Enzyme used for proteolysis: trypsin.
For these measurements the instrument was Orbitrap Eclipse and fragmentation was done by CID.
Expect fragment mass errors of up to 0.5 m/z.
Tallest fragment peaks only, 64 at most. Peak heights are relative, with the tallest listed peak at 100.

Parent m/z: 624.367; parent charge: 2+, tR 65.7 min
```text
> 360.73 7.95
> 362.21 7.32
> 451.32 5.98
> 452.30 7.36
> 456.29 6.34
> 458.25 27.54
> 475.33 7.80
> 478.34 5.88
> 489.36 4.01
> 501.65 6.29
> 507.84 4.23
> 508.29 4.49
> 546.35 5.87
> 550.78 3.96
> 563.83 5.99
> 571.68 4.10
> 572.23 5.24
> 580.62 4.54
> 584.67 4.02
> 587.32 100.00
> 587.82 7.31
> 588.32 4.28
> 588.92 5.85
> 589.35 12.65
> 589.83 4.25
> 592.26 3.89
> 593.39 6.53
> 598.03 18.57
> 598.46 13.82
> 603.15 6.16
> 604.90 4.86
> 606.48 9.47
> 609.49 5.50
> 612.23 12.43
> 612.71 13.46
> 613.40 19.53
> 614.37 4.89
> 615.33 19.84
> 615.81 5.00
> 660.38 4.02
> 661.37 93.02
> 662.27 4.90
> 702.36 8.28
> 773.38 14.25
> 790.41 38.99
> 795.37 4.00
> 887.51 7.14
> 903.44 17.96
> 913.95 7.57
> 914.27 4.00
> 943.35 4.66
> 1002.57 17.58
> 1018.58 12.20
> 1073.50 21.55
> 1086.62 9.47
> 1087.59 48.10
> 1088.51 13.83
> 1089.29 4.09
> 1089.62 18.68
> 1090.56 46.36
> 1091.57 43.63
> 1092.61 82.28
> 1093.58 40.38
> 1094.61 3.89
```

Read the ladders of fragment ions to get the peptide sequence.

The precursor appears at m/z 624.367 with charge 2+; its neutral mass is 1246.719 Da.

y ladder from the C-terminus, baseline water + proton = 19.018:
y ion 458.25: +439.23 = a gap (residues unknown)
y ion 587.32: +129.07 = E
y ion 702.36: +115.04 = D
y ion 773.38: +71.02 = A
From the final y ion to the full peptide (MH+): 474.35 = a gap that fits A + V, or G + L/I, after taking off the terminal +304.21 (order open)

The b-ion series, read from the N-terminus, with a start of 1.007 (one proton):
b1 362.21: +361.20 = G with the terminal +304.21
b2 475.33: +113.12 = L/I
b3 546.35: +71.02 = A
b4 661.37: +115.02 = D
b5 790.41: +129.04 = E
b6 903.44: +113.03 = L/I
b7 1002.57: +99.13 = V
b8 1073.50: +70.93 = A
Whole peptide (MH+, less water) minus the last b ion: 156.22 = R

The peptide in the match is (+304.21)-GIADELVAR, at 1246.721 Da by calculation. These steps cannot tell L from I.

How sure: high
Peak identities: 362.21 (b1); 458.25 (y4); 475.33 (b2); 546.35 (b3); 587.32 (y5); 615.33 (prec-H2O++); 661.37 (b4); 662.27 (b4 isotope); 702.36 (y6); 773.38 (y7); 790.41 (b5); 903.44 (b6); 1002.57 (b7); 1073.50 (b8)